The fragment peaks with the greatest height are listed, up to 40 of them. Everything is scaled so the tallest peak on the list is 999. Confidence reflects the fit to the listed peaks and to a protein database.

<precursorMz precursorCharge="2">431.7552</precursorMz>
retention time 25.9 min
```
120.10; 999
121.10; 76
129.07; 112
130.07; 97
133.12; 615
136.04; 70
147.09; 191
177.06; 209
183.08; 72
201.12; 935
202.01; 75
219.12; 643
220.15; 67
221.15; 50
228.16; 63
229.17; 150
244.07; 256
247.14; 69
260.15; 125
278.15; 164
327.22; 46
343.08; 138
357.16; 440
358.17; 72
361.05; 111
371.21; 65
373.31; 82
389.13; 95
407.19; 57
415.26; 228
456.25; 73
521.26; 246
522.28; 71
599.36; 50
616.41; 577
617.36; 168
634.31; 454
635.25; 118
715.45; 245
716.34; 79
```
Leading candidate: FVNELIK
Reliability: high
Also possible: nothing close
Monoisotopic mass: 861.4960 Da
Precursor mass error: -0.2 ppm
Source protein: Cell envelope-related transcriptional attenuator (Ccel_1717, B8I2S5)
Location: 244-250
Residues whose order the peaks leave open: none
Labelled peaks:
  147.09 y1+
  260.15 y2+
  373.31 y3+
  616.41 y5+
  715.45 y6+
  247.14 b2+
  361.05 b3+
  716.34 b6+
  129.07 y1-H2O+
  599.36 y5-NH3+
  229.17 b2-H2O+
  343.08 b3-H2O+
  219.12 a2+
  617.36 y5+ 13C

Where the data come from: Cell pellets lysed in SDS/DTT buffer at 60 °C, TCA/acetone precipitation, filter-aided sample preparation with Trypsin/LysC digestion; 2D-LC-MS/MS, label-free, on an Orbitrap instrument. Recorded for this sample: organism: Ruminiclostridium cellulolyticum + Desulfovibrio vulgaris + Methanospirillum hungatei + Methanosaeta concilii; strain: H10 + Hildenborough + JF-1 + GP6; material: cells (quad-culture cell pellet); medium: modified VM medium with 10 g/L cellulose. For digestion, trypsin was used. Which instrument and fragmentation? LTQ Orbitrap Elite and HCD. Low-resolution MS/MS; allow 0.5 m/z on fragment masses.